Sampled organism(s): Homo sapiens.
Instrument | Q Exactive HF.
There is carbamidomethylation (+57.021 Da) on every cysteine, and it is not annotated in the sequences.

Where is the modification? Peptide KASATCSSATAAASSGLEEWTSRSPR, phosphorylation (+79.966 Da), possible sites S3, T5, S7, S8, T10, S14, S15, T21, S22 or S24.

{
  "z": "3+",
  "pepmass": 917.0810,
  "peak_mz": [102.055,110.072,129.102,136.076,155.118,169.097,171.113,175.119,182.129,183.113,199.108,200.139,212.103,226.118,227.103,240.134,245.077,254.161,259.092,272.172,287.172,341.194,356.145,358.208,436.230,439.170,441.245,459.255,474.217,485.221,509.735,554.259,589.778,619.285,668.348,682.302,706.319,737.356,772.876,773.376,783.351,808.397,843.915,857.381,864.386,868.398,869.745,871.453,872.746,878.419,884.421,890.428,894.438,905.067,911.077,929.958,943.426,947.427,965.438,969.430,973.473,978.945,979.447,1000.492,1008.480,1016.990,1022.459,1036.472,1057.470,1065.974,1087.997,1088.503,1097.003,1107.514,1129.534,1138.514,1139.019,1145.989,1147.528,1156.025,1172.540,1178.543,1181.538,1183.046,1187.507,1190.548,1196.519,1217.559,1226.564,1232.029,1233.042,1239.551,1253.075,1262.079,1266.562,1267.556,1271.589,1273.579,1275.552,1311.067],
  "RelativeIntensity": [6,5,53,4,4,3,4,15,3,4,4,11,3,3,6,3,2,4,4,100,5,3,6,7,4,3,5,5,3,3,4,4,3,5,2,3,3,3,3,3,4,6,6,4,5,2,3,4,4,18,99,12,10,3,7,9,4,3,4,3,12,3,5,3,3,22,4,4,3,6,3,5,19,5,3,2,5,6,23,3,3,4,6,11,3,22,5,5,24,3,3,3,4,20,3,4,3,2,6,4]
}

Ion evidence (y3+ at 439.170 and b23++ at 1156.025) fits S24, not S22. Putting the modification on S24 matches y3+ at 439.170, y5+ at 682.302 and b23++ at 1156.025; putting it on T21 does not. It is S24, and not S15, that fits y3+ at 439.170, y5+ at 682.302 and y6+ at 783.351. The site of modification is S24; the peptide is KASATCSSATAAASSGLEEWTSRS[Phospho]PR.

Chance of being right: 98%
Peak identities:
- y1+, 175.12
- y2+, 272.17
- y3+, 439.17
- y5+, 682.30
- y6+, 783.35
- y7+, 969.43
- y7++, 485.22
- y15++, 857.38
- y17++, 943.43
- y18++, 978.95
- y19++, 1022.46
- y20++, 1065.97
- y21++, 1145.99
- y22++, 1196.52
- y23++, 1232.03
- y24++, 1275.55
- y25++, 1311.07
- b2+, 200.14
- b3+, 287.17
- b4+, 358.21
- b5+, 459.26
- b6+, 619.29
- b7+, 706.32
- b9+, 864.39
- b10+, 965.44
- b11+, 1036.47
- b12+, 1107.51
- b12++, 554.26
- b13+, 1178.54
- b13++, 589.78
- b23++, 1156.03
- y2-H2O+, 254.16
- y7-H3PO4+, 871.45
- y7-H3PO4++, 436.23
- y8-H3PO4+, 1000.49
- y9-H3PO4+, 1129.53
- y13-H3PO4++, 737.36
- y14-H3PO4++, 772.88
- y15-H3PO4++, 808.40
- y16-H3PO4++, 843.92
- y17-H3PO4++, 894.44
- y18-H3PO4++, 929.96
- y19-H3PO4++, 973.47
- y20-H3PO4++, 1016.99
- y20-NH3++, 1057.47
- y21-H3PO4++, 1097.00
- y22-H2O++, 1187.51
- y23-H3PO4++, 1183.05
- y24-H3PO4++, 1226.56
- y25-H3PO4++, 1262.08
- b2-H2O+, 182.13
- b2-NH3+, 183.11
- b5-H2O+, 441.25
- b10-H2O+, 947.43
- b10-H2O++, 474.22
- b11-H2O++, 509.74
- b23-NH3++, 1147.53
- b24-H3PO4++, 1190.55
- a11+, 1008.48
- prec-H3PO4+++, 884.42
- prec-H2O+++, 911.08
- int GL, 171.11
- int EE, 259.09
- immonium E, 102.06
- y14-H3PO4++ iso1, 773.38
- y18++ iso1, 979.45